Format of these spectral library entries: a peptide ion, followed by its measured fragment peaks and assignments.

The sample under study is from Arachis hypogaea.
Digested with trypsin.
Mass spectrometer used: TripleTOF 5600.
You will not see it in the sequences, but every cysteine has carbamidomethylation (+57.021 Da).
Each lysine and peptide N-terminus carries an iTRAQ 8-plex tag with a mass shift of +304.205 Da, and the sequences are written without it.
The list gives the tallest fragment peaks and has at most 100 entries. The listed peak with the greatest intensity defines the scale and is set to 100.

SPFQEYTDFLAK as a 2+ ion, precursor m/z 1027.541
-----
2053.163, 91
2035.053, 59
1662.867, 13 <y(11)>
1461.709, 13
1446.692, 17
1419.690, 19 <b(9)>
1418.739, 19 <y(9)>
1358.672, 17
1343.643, 19
1339.737, 34
1329.799, 19
1290.671, 28 <y(8)>
1273.609, 28
1272.626, 25 <b(8)>
1272.567, 23
1256.628, 27
1161.669, 32
1159.650, 17
1141.530, 15
1104.574, 11
1094.530, 13
1093.575, 17
1056.537, 24 <b(6)>
1020.492, 11
1018.617, 12
1018.543, 24 <p-H2O++>
998.588, 13 <y(6)>
998.547, 28
983.483, 11
968.420, 11
967.456, 13
965.503, 41
918.518, 27
917.572, 15
916.547, 12
897.527, 13 <y(5)>
893.460, 23 <b(5)>
881.370, 22
875.433, 13
870.930, 13
866.451, 30
866.419, 40
848.438, 15
818.497, 25
816.496, 16
782.537, 28
782.502, 21 <y(4)>
782.472, 16
766.385, 15
763.444, 17
690.433, 13
665.308, 12
645.402, 12
637.308, 16
636.373, 17 <b(3)>
636.336, 15
635.424, 15
616.351, 16
614.354, 12
608.367, 20 <a(3)>
571.242, 15
554.248, 11
548.361, 11
532.214, 11
522.375, 19
522.344, 30
502.220, 12
463.299, 17
451.333, 27
451.311, 55 <y(1)>
419.261, 15
418.297, 13
410.233, 13
403.226, 15
398.175, 17
392.244, 100 <b(1)>
392.230, 22
391.244, 22
374.239, 45
374.224, 30
373.187, 15
362.239, 17
305.214, 24 <cleaved tag>
288.205, 62
259.098, 21
255.092, 25
243.122, 13
221.192, 36
219.196, 59
203.188, 15
201.183, 61
185.100, 13
175.125, 23
161.112, 13
159.102, 19
147.112, 15
145.107, 38
143.102, 15
141.100, 36
136.079, 25 <imm. Y>
-----
Posterior probability: 99%